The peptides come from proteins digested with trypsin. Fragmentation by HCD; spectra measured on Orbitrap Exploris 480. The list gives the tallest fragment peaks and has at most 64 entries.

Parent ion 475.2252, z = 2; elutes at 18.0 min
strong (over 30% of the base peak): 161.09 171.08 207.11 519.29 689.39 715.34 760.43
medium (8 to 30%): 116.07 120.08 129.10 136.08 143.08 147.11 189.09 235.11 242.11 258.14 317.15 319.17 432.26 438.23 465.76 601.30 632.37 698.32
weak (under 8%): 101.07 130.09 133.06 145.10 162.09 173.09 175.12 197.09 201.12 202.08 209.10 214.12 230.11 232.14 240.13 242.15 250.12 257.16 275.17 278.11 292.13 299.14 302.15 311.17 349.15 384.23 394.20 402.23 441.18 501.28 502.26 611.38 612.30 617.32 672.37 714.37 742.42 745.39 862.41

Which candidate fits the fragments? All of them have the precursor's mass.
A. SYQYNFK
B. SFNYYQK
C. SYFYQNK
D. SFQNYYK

SFNYYQK, labeled B.

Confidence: near certain, 99%
Marked peaks:
a(2) 207.11
y(5) 715.34
y(1)-H2O 129.10
Imm-F 120.08
y(3) 438.23
y(4) 601.30
Imm-Y 136.08
y(2)-NH3 258.14
y(1) 147.11
y(5)-NH3 698.32
b(2) 235.11
y(2) 275.17
NYY internal 441.18
y(1)-NH3 130.09
y(2)-H2O 257.16
Imm-Q 101.07
y(6) 862.41
b(3) 349.15